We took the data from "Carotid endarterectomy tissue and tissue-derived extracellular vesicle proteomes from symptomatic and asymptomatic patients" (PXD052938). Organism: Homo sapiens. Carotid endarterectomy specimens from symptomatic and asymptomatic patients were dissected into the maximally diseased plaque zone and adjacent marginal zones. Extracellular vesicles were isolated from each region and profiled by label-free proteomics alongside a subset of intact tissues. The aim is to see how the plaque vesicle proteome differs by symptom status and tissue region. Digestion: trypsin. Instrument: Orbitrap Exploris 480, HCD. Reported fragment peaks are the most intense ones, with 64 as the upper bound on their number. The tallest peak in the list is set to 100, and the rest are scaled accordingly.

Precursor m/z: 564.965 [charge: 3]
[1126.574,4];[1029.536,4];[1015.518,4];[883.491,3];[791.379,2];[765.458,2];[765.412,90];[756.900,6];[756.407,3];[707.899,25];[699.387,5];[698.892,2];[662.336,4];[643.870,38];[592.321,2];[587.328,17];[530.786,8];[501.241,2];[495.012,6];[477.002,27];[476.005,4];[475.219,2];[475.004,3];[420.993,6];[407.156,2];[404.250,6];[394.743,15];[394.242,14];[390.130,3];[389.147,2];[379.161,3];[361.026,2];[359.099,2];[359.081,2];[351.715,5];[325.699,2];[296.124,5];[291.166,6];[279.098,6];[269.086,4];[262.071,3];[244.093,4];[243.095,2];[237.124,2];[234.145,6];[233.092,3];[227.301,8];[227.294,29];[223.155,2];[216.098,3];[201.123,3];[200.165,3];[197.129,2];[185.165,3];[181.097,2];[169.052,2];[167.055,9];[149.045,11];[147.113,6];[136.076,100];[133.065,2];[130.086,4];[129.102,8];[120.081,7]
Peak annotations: y1 +K at 147.113, y2 +S at 234.145, y3 +G at 291.166, y4 +L at 404.250, y6 +EE at 662.336, y7 +E at 791.379, y9(2+) +RI at 530.786, y10(2+) +L at 587.328, y11(2+) +L at 643.870, y12(2+) +Q at 707.899, y13(2+) +N[Deamidated] at 765.412, b2 +YN[Deamidated] at 279.098, b3 +Q at 407.156, y1-H2O at 129.102, y1-NH3 at 130.086, y12-H2O(2+) at 698.892, y12-NH3(2+) at 699.387, y13-H2O(2+) at 756.407, y13-NH3(2+) at 756.900, b2-NH3 at 262.071, b3-H2O at 389.147, b3-NH3 at 390.130, a3 at 379.161, int(N[Deamidated]Q-CO) at 216.098, int(N[Deamidated]Q) at 244.093, immonium Y at 136.076
Candidate: YN[Deamidated]QLLRIEEELGSK
Confidence: confident, 99%
Molecular formula: C74H121N19O26; Monoisotopic mass: 1691.8730 Da; Intensity explained: 63%; Bonds covered: 11 of 13; From protein: Alpha-enolase (ENO1, P06733); Measured neutral mass: 1691.873 Da